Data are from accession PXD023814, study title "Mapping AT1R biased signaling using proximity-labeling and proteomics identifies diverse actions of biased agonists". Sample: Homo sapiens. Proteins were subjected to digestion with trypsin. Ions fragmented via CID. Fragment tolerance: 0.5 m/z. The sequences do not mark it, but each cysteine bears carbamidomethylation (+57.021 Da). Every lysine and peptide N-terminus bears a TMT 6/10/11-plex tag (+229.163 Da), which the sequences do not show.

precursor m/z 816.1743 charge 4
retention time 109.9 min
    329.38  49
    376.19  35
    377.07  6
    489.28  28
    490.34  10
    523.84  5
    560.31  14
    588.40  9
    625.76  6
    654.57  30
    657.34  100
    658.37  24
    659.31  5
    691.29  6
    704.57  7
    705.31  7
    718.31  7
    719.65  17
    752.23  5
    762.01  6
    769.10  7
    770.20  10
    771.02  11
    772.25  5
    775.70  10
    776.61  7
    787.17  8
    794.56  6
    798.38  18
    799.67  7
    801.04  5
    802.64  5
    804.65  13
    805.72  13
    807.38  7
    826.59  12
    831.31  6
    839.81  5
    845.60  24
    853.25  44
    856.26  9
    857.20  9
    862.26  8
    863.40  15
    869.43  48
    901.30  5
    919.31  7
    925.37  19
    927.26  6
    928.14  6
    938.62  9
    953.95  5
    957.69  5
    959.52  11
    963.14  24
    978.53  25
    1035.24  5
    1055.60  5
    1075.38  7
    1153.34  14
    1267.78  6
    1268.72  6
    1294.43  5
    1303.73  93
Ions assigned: y4^2 at 329.38; y1 at 376.19; y1+i at 377.07; y2 at 489.28; y2+i at 490.34; y3 at 560.31; y10^2 at 625.76; y4 at 657.34; y4+i at 658.37; b4 at 718.31; y13^2 at 770.20; b5 at 831.31; b13-18^2 at 853.25; y15^2 at 856.26; b13^2 at 862.26; b6 at 959.52; b19^2 at 1153.34; b21^2 at 1267.78
Proposed peptides:
#1 IVEFLQSFDEITAMTGDGVNDAPALK with a sodium ion in place of a proton (+21.982 Da); the site is not settled, 90%
From protein: Sarcoplasmic/endoplasmic reticulum calcium ATPase 2 (ATP2A2, P16615); Species: Homo sapiens; Precursor neutral mass: 3260.668 Da